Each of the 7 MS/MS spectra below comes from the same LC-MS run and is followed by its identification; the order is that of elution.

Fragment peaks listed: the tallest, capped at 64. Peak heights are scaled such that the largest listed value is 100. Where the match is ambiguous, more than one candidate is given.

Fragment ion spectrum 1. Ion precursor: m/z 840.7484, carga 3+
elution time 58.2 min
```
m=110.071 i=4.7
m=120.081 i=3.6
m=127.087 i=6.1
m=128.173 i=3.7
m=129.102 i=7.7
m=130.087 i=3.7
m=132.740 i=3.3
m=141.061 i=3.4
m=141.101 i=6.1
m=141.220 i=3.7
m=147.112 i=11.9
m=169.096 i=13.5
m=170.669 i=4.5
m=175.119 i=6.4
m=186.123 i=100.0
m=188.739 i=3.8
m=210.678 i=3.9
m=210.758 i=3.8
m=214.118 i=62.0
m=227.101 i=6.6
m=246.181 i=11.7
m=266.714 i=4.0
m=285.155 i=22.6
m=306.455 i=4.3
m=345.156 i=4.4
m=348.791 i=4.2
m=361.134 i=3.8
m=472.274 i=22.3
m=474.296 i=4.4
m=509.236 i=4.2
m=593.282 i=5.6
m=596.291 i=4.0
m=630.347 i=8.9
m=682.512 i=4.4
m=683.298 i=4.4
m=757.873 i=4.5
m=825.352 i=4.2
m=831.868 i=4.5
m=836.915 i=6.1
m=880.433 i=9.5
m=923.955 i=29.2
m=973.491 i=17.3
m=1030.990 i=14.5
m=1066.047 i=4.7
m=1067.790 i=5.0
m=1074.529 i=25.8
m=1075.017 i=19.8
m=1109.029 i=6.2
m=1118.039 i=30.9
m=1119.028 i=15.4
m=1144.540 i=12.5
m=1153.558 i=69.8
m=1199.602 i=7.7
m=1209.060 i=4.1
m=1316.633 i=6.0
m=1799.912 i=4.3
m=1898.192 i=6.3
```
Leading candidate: NVASSDVSSSNSGERGELLGTPEVK as its M+1 isotope
Estimated confidence: 99%
Fragment matches:
129.10	y1-18
130.09	y1-17
147.11	y1
186.12	a2
214.12	b2
227.10	int(PE)
246.18	y2
285.16	b3
361.13	int(ASSD)
472.27	y4
630.35	y6
836.92	y16^2+
880.43	y17^2+
923.96	y18^2+
973.49	y19^2+
1030.99	y20^2+
1074.53	y21^2+
1109.03	y22-18^2+
1118.04	y22^2+
1144.54	y23-18^2+
1153.56	y23^2+

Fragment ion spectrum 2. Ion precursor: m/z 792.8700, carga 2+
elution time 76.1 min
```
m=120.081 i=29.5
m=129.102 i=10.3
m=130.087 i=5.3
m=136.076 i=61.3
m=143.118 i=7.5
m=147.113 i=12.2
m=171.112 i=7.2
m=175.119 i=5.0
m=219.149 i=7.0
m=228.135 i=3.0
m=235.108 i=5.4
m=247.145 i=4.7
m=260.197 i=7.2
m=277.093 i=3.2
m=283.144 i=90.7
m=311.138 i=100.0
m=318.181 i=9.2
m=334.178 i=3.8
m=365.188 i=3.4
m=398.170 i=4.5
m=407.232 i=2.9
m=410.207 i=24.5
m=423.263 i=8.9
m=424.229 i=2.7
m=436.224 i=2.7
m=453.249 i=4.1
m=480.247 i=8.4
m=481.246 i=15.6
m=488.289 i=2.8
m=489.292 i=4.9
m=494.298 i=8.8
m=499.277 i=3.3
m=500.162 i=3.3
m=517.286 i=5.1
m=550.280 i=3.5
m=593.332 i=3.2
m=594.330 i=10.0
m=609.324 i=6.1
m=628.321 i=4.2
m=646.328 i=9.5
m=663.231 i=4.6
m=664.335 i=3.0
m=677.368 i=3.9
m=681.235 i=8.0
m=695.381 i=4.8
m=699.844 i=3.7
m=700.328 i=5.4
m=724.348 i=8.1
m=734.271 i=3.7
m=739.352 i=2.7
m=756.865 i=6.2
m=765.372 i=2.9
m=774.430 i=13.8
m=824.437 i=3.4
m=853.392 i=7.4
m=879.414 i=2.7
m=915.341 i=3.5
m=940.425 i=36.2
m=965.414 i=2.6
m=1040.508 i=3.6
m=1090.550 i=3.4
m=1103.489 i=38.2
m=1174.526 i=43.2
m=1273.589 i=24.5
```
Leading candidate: YFVAYSEDDAYIK as its M+1 isotope
Estimated confidence: 99%
Fragment matches:
120.08	F immonium
129.10	y1-18
130.09	y1-17
136.08	Y immonium
143.12	int(VA-28)
147.11	y1
171.11	int(VA)
219.15	int(FV-28)
235.11	int(AY)
247.15	int(FV)
260.20	y2
283.14	a2
311.14	b2
318.18	int(FVA)
334.18	int(VAY)
410.21	b3
423.26	y3
453.25	a4
481.25	b4
494.30	y4
609.32	y5
724.35	y6
853.39	y7
940.43	y8
1103.49	y9
1174.53	y10
1273.59	y11

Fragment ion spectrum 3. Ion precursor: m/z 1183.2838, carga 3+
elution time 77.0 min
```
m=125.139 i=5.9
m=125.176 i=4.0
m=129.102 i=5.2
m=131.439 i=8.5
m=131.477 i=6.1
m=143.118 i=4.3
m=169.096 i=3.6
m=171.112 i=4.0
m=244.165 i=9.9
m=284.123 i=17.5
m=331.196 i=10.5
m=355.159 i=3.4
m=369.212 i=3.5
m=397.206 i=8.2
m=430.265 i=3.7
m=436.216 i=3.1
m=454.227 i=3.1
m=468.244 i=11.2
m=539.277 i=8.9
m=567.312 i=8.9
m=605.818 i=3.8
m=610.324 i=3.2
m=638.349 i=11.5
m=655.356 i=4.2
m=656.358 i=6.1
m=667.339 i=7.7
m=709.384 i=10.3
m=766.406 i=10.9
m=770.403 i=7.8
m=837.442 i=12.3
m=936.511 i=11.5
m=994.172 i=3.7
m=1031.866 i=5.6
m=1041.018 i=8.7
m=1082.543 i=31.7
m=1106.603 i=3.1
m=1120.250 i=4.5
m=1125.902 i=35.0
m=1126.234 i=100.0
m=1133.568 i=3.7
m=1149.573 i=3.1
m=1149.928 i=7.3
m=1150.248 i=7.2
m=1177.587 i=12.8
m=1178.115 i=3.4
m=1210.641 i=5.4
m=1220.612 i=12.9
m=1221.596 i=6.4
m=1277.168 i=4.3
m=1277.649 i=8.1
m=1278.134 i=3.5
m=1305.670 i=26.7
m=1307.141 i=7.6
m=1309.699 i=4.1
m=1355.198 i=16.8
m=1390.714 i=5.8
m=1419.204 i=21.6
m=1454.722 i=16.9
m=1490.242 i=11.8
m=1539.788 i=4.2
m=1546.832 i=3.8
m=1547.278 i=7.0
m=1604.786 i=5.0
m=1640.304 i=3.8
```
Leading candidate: VAPADLAAGAVGLSSGKPETVDTEVKPSQNPEVSPK as its M+2 isotope
Estimated confidence: 99%
Fragment matches:
129.10	y1-18
143.12	a2
169.10	int(AP)
171.11	b2
244.17	y2
284.12	int(PAD)
331.20	y3
355.16	int(APAD)
397.21	int(PADL)
430.27	y4
436.22	b5-18
454.23	b5
468.24	int(PADLA)
539.28	int(PADLAA)
567.31	b6
605.82	y11^2+
638.35	b7
655.36	y12^2+
656.36	y6
709.38	b8
766.41	b9
770.40	y7
837.44	b10
936.51	b11
1041.02	y19^2+
1082.54	y10
1106.60	b13
1125.90	y34^3+
1126.23	y34^3+ 13C
1133.57	y21^2+
1210.64	y11
1220.61	y23^2+
1277.17	y24^2+
1305.67	y25^2+
1309.70	y12
1355.20	y26^2+
1390.71	y27^2+
1419.20	y28^2+
1454.72	y29^2+
1490.24	y30^2+
1539.79	y14

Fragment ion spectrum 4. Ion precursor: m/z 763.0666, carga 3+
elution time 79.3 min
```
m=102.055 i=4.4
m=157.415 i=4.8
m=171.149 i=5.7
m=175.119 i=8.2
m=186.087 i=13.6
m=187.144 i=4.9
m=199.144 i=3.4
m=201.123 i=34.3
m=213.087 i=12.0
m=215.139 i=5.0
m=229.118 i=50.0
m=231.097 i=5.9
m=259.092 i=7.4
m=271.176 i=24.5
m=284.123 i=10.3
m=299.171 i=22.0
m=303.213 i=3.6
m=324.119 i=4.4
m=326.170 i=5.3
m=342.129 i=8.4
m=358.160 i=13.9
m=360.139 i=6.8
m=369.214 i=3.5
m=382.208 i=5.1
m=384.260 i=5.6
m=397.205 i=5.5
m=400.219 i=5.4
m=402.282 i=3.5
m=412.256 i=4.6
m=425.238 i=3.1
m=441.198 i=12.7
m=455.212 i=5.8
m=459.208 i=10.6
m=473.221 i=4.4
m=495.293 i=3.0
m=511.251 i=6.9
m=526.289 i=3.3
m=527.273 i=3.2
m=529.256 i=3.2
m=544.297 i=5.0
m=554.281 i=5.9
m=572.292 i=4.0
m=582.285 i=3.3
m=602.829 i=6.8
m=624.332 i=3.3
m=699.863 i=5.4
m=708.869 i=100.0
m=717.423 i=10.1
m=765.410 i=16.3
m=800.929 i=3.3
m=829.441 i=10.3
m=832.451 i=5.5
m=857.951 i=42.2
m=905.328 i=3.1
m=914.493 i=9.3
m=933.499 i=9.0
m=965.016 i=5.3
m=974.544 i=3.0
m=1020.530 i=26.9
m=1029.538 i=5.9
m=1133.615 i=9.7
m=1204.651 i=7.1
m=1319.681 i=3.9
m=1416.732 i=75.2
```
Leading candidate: VEETLGGAIPDALSTDSEVVKR as its M+1 isotope
Estimated confidence: 99%
Fragment matches:
102.06	E immonium
171.15	int(VV-28)
175.12	y1
186.09	int(GGA)
187.14	int(TL-28)
199.14	int(VV)
201.12	a2
213.09	int(PD)
215.14	int(TL)
229.12	b2
231.10	int(ET)
259.09	int(EE)
284.12	int(PDA)
299.17	int(LGGA)
303.21	y2
326.17	int(IPD)
342.13	int(EET-18)
358.16	b3
360.14	int(EET)
397.21	int(AIPD)
402.28	y3
441.20	b4-18
459.21	b4
473.22	int(EETL)
544.30	a5
554.28	b5-18
572.29	b5
602.83	y11^2+
699.86	y13-18^2+
708.87	y13^2+
717.42	y6
765.41	y14^2+
800.93	y15^2+
829.44	y16^2+
832.45	y7
857.95	y17^2+
914.49	y18^2+
933.50	y8
965.02	y19^2+
1020.53	y9
1029.54	y20^2+
1133.62	y10
1204.65	y11
1319.68	y12
1416.73	y13

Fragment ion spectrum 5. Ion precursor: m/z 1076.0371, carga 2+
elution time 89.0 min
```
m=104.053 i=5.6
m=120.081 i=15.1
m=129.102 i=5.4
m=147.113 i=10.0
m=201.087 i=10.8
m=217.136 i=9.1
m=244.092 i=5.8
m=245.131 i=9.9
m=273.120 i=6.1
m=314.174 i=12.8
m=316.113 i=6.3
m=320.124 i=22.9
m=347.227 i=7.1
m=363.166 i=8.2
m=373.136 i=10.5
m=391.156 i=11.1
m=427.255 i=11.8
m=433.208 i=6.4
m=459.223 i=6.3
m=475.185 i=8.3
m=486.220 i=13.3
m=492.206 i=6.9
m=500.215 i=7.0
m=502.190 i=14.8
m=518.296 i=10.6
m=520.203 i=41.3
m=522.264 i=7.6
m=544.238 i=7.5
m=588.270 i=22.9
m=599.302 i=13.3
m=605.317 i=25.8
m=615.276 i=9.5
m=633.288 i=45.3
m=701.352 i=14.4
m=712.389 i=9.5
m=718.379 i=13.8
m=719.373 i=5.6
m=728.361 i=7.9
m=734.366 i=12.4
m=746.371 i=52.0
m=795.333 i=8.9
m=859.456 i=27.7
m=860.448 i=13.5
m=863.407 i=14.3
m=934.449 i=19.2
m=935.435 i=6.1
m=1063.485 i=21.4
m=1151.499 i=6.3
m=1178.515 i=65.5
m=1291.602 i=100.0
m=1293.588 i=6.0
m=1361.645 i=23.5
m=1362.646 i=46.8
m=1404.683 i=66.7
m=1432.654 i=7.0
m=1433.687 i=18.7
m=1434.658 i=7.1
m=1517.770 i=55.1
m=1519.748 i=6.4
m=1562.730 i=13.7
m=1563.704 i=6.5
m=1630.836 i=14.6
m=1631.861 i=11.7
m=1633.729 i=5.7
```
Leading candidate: FGDAEILIIDEAEESGNTVK as its M+1 isotope
Estimated confidence: 90%
Fragment matches:
120.08	F immonium
129.10	y1-18
147.11	y1
201.09	int(AE)
244.09	int(GDA)
273.12	int(GNT)
316.11	int(DAE)
320.12	b3
347.23	y3
363.17	a4
373.14	int(GDAE)
391.16	b4
427.26	int(AEIL)
492.21	a5
502.19	b5-18
518.30	y5
520.20	b5
605.32	y6
615.28	b6-18
633.29	b6
718.38	a7
728.36	b7-18
734.37	y7
746.37	b7
859.46	b8
863.41	y8
934.45	y9
1063.49	y10
1178.52	y11
1291.60	y12
1404.68	y13
1517.77	y14
1630.84	y15

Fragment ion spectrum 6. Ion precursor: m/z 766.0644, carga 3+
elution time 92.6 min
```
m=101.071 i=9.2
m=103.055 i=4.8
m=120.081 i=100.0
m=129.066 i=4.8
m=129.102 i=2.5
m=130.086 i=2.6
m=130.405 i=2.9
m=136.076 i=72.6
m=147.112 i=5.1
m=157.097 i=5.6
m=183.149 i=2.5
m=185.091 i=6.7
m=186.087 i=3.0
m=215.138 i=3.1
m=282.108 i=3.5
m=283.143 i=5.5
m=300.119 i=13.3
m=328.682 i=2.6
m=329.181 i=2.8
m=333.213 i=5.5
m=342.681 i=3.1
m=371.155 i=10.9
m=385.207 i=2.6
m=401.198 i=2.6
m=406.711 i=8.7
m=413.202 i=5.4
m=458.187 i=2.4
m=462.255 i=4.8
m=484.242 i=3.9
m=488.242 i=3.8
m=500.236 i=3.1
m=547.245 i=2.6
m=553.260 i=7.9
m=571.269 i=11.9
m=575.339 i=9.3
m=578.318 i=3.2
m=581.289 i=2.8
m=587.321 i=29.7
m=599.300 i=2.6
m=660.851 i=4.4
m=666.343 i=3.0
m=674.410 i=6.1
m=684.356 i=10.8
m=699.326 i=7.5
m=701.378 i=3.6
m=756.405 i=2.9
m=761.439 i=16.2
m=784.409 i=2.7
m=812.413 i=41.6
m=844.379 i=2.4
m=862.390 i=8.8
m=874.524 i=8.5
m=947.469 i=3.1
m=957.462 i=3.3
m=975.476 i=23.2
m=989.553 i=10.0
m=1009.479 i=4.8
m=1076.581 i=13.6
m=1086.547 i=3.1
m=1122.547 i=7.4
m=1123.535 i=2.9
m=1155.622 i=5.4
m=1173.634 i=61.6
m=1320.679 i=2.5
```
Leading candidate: IPSGESIQYFPSDLSVLESVK as its M+1 isotope
Estimated confidence: 98%
Fragment matches:
101.07	Q immonium
120.08	F immonium
129.10	y1-18
130.09	y1-17
136.08	Y immonium
147.11	y1
157.10	int(PS-28)
183.15	a2
185.09	int(PS)
282.11	int(PSD-18)
300.12	int(PSD)
329.18	int(SIQ)
333.21	y3
371.16	int(PSGE)
413.20	int(PSDL)
458.19	int(PSGES)
462.26	y4
484.24	b5
500.24	int(PSDLS)
553.26	b6-18
571.27	b6
575.34	y5
578.32	y11-18^2+
587.32	y11^2+
599.30	int(PSDLSV)
660.85	y12^2+
666.34	b7-18
674.41	y6
684.36	b7
761.44	y7
812.41	b8
874.52	y8
957.46	b9-18
975.48	b9
989.55	y9
1076.58	y10
1122.55	b10
1155.62	y11-18
1173.63	y11

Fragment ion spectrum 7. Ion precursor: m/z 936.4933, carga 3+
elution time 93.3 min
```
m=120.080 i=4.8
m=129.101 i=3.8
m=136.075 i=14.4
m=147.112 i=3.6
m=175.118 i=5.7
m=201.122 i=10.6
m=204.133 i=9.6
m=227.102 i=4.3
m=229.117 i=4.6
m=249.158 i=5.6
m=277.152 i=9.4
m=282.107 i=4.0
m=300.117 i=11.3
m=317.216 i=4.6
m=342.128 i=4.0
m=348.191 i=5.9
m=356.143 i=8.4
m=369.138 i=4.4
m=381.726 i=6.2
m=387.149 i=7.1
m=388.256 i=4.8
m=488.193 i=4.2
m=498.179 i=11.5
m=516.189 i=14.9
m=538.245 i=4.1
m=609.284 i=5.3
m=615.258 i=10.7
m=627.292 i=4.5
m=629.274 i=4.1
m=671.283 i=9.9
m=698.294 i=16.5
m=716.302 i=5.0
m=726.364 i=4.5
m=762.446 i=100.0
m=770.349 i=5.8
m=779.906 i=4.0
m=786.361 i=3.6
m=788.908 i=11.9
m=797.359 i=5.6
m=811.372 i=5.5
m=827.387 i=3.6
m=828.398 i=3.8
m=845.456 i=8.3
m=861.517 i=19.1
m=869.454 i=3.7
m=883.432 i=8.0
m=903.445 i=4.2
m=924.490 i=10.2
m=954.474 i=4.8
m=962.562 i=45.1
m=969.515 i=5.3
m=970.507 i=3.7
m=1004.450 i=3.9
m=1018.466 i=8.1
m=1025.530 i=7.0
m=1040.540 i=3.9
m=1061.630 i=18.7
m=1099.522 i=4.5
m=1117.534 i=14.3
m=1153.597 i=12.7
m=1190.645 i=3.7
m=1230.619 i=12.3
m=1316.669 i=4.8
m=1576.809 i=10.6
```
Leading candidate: IYAPEETVDVLPSDSEVTVPTYILR as its M+1 isotope
Estimated confidence: 90%
Fragment matches:
136.08	Y immonium
175.12	y1
201.12	int(TV)
227.10	int(PE)
229.12	int(EV)
249.16	a2
277.15	b2
282.11	int(PSD-18)
300.12	int(PSD)
348.19	b3
356.14	int(PEE)
381.73	y6^2+
387.15	int(PSDS)
516.19	int(PSDSE)
615.26	int(PSDSEV)
671.28	int(PEETVD)
762.45	y6
779.91	y14-18^2+
786.36	b7-18
788.91	y14^2+
845.46	y15^2+
861.52	y7
903.45	b8
962.56	y8
1018.47	b9
1061.63	y9
1099.52	b10-18
1117.53	b10
1230.62	b11
1576.81	y14

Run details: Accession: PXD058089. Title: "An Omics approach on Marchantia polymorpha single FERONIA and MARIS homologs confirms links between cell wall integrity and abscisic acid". Derived from Marchantia polymorpha. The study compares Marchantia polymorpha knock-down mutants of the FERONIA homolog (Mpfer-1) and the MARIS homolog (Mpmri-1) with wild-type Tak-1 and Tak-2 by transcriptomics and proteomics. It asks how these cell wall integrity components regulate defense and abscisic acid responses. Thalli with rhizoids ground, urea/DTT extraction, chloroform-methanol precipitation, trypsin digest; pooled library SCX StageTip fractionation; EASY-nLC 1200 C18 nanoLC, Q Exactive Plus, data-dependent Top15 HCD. The proteins were cleaved with trypsin. Fragmentation was carried out by HCD, with Q Exactive Plus as the instrument.